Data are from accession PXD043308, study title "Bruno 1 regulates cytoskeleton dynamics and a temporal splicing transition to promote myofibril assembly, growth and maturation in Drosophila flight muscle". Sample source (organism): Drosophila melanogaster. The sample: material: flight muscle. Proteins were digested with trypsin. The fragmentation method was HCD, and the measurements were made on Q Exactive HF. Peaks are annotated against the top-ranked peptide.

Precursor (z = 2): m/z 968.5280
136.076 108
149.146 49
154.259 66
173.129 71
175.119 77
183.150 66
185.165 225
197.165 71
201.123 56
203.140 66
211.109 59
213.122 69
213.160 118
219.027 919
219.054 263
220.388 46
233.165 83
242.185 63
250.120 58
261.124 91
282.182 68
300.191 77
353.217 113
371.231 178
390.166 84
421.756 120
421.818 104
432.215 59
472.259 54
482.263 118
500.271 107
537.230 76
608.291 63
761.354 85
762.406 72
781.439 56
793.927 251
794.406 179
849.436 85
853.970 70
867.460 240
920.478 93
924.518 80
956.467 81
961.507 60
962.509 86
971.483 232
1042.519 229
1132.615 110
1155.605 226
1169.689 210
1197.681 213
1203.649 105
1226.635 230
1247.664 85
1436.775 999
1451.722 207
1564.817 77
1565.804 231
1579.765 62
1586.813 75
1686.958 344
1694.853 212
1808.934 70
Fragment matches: 1436.78 is y13, 793.93 is b14²⁺, 867.46 is b15²⁺, 971.48 is y8, 1565.80 is y14, 1226.64 is y11, 1042.52 is y9, 1155.61 is y10, 1694.85 is y15, 371.23 is b3, 482.26 is b4-H2O, 353.22 is b3-H2O, 136.08 is Y immonium, 500.27 is b4, 261.12 is internal-PY, 761.35 is y6, 1586.81 is b14, 282.18 is internal-PIA, 203.14 is y2, 242.19 is b2, 781.44 is b7
Best match: KLEEPIALAPIPYEFIA and a sodium ion in place of a proton (+21.982 Da), position not fixed by the fragments
P(correct): 90%
Other contenders: none in contention
Neutral mass: 1935.041 Da